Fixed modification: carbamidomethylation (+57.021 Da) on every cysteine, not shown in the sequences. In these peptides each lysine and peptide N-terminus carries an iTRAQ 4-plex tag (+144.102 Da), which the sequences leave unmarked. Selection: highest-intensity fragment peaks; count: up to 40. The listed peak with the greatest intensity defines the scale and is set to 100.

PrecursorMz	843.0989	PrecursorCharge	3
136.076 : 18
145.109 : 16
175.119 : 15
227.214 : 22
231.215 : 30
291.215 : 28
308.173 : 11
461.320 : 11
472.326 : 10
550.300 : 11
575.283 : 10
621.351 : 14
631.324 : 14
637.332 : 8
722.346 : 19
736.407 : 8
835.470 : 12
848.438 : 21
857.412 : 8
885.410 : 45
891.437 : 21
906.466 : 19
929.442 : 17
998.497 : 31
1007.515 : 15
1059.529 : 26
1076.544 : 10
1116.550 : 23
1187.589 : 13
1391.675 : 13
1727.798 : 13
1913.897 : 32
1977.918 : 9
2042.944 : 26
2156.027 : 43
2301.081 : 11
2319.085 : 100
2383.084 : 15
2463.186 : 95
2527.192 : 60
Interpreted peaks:
  175.119 y(1) +R
  631.324 y(5)
  891.437 y(7) +PY
  1059.529 y(9) +PA
  1116.550 y(10) +G
  1187.589 y(11) +A
  575.283 b(4)
  722.346 b(5) +F
  885.410 b(6) +Y
  998.497 b(7) +I
  857.412 a(6)
  136.076 Imm-Y
  145.109 tag ion
Proposed peptide: VDDTFYIIGTAAGPAPYPEMVR
Match probability: 0.90
Alternatives: none close
Elemental formula: C113[13C]3H175N26[15N]O34S
Monoisotopic mass: 2526.2586 Da
Precursor error: +6.4 ppm
Share of listed intensity explained: 28%
Neutral mass: 2526.275 Da
Residues the ladder does not order: V1-T4, I8-A11, P14-A15, P16-Y17, P18-V21

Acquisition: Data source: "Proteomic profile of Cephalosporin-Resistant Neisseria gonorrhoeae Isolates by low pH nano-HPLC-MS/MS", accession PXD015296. Source species: Neisseria gonorrhoeae. Conditions of this sample: material: cells; medium: GC agar; time: 20 h growth; extract: whole-cell lysate, tryptic peptides; itraq channels: reference strain ATCC 49226 (114) and three cephalosporin-resistant clinical isolates (115, 116, 117). The proteins underwent trypsin digestion. Instrument used: Q Exactive.